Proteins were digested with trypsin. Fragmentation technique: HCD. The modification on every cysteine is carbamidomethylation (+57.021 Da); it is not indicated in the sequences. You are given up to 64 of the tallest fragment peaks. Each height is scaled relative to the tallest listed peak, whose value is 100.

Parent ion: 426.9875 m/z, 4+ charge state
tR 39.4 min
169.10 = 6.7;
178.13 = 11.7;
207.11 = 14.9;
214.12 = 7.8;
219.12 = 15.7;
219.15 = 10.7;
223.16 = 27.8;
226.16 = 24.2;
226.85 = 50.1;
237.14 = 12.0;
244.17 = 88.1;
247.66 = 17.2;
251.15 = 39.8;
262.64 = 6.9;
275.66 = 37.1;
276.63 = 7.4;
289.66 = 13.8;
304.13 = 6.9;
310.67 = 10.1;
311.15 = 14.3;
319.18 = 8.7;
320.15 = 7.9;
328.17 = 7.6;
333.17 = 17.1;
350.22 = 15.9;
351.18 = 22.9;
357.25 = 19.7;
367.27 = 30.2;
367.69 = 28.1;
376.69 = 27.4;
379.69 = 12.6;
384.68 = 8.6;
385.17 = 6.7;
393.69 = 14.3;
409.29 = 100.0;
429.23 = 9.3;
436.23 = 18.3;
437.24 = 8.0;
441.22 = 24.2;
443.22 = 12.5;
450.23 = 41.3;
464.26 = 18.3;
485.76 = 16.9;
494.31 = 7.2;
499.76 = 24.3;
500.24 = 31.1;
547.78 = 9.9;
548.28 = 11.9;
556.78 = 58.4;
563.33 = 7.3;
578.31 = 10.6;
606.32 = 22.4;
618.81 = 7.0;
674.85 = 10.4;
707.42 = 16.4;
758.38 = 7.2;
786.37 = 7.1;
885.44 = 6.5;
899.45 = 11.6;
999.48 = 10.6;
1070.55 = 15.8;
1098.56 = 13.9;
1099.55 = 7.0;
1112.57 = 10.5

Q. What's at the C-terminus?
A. K, lysine.

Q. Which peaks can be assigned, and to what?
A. 226.16 is y2-H2O, 244.17 is y2, 247.66 is y4^2, 289.66 is b5^2, 328.17 is GNR internal, 333.17 is b6^2, 350.22 is VHL internal, 351.18 is NVH internal, 357.25 is y3, 367.69 is b7-H2O^2, 376.69 is b7^2, 441.22 is b8-H2O^2, 450.23 is b8^2, 464.26 is NVHL internal, 494.31 is y4, 499.76 is b9^2, 547.78 is b10-H2O^2, 548.28 is b10-H2O^2 13C, 556.78 is b10^2, 578.31 is b5, 606.32 is b11^2, 674.85 is b12^2, 707.42 is y6, 899.45 is b8, 1112.57 is b10

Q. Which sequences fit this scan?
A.
1. LGNRHSSFVNVHLPK | 0.99

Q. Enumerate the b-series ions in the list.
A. b5, b6, b7, b8, b9, b10, b11 and b12.